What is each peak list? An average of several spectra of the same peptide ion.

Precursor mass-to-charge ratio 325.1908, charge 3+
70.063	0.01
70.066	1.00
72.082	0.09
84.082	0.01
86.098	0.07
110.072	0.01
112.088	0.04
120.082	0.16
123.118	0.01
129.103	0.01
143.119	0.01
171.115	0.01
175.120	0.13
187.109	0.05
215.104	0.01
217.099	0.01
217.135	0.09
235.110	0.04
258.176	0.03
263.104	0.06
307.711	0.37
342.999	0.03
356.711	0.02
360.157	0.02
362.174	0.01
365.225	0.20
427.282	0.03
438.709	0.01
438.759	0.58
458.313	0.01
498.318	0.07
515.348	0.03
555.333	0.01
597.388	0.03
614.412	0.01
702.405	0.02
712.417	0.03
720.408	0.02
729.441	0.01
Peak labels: 175.120: y1 +R, 515.348: y4 +ALR, 258.176: y4++, 614.412: y5 +V, 307.711: y5++, 729.441: y6 +D, 365.225: y6++, 438.759: y7++ +F, 360.157: b3 +PFD, 427.282: y3-NH3, 498.318: y4-NH3, 597.388: y5-NH3, 712.417: y6-NH3, 356.711: y6-NH3++, 217.135: a2, 143.119: int(VA-CO), 171.115: int(VA), 187.109: int(DV-CO), 215.104: int(DV), 235.110: int(FD-CO), 263.104: int(FD), 362.174: int(FDV), 70.066: Imm-P, 72.082: Imm-V, 86.098: Imm-L/I, 112.088: Imm-R-NH3, 120.082: Imm-F
Match: PFDVALRR (confident)
Mods: none; Matched intensity: 95%; Species: Escherichia coli; Order not fixed by the main ion series: A5-R7

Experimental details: Material from Escherichia coli was analysed. Precursors were fragmented using HCD.